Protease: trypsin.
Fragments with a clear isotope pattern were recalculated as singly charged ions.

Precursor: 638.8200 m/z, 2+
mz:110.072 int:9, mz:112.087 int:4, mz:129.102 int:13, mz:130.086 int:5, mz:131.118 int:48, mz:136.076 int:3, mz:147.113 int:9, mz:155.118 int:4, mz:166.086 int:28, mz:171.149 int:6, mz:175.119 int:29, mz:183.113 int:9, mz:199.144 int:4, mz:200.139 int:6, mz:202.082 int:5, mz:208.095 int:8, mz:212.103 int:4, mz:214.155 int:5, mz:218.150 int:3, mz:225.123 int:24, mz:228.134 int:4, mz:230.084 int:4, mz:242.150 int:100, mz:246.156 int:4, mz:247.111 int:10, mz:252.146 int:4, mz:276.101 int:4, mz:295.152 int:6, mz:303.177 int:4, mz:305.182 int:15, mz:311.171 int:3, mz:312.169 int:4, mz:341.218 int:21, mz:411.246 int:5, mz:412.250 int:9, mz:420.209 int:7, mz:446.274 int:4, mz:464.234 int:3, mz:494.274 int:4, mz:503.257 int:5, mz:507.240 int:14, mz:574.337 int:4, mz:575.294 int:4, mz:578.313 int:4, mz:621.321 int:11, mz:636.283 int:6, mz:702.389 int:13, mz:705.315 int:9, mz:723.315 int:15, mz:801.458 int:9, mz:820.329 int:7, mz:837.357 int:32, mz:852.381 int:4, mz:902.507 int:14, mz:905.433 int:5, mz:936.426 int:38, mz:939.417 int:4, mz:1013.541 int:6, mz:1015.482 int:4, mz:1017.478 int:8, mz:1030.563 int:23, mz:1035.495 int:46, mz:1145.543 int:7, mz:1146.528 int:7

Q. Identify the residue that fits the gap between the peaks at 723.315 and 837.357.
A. Difference 114.042, in line with asparagine (N) (residue mass 114.043).

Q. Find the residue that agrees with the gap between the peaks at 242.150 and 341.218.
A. The step is 99.068; valine (V) has residue mass 99.068 and matches it.

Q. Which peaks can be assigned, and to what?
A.
147.113 → y1 +K
218.150 → y2 +A
305.182 → y3 +S
420.209 → y4 +D
507.240 → y5 +S
636.283 → y6 +E
723.315 → y7 +S
837.357 → y8 +N
936.426 → y9 +V
1035.495 → y10 +V
242.150 → b2 +LQ
341.218 → b3 +V
129.102 → y1-H2O
130.086 → y1-NH3
200.139 → y2-H2O
820.329 → y8-NH3
1017.478 → y10-H2O
1145.543 → y11-H2O
1146.528 → y11-NH3
225.123 → b2-NH3
214.155 → a2
171.149 → VV-CO internal
199.144 → VV internal
202.082 → NS internal
228.134 → QV internal

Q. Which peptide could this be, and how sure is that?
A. LQVVNSESDSAK
Est. probability: 99%

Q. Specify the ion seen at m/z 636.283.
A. That peak, m/z 636.283, is y6: the last 6 residues (ESDSAK), charge 1+.

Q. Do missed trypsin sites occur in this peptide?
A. Zero.

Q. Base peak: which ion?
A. mz=242.150; ion=b2; description=the first 2 residues (LQ), charge 1+

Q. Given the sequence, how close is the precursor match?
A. The computed m/z is 638.8226; the error is therefore -4.1 ppm.